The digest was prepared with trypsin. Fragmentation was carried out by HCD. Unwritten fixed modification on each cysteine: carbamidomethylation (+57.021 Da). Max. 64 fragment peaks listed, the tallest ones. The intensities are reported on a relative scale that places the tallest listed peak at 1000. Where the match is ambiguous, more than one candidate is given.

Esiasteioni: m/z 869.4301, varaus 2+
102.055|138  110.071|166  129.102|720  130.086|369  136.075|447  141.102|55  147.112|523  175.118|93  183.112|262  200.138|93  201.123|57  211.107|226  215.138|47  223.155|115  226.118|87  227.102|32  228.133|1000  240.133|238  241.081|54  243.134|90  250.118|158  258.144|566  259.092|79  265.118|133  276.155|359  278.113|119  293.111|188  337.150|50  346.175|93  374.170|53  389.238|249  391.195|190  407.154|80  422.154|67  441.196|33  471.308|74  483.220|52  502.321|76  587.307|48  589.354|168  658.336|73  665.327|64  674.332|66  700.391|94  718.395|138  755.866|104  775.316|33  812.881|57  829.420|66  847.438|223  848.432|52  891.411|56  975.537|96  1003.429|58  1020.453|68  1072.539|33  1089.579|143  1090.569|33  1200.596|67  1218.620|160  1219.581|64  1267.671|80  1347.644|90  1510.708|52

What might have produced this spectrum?
LNYEENKEESLLEK [confident]

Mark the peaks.
102.055 immonium E | 129.102 y1-18 | 130.086 y1-17 | 136.075 immonium Y | 147.112 y1 | 183.112 internal SL-18 | 200.138 a2 | 201.123 internal SL | 211.107 b2-17 | 215.138 internal LE-28 | 228.133 b2 | 241.081 internal EE-18 | 243.134 internal LE | 250.118 internal NY-28 | 258.144 y2-18 | 259.092 internal EE | 265.118 internal YE-28 | 276.155 y2 | 278.113 internal NY | 293.111 internal YE | 374.170 b3-17 | 389.238 y3 | 391.195 b3 | 407.154 internal NYE | 422.154 internal YEE | 502.321 y4 | 589.354 y5 | 665.327 y11-18(2+) | 674.332 y11(2+) | 700.391 y6-18 | 718.395 y6 | 755.866 y12(2+) | 812.881 y13(2+) | 829.420 y7-18 | 847.438 y7 | 891.411 b7 | 975.537 y8 | 1003.429 b8-17 | 1020.453 b8 | 1072.539 y9-17 | 1089.579 y9 | 1200.596 y10-18 | 1218.620 y10 | 1347.644 y11 | 1510.708 y12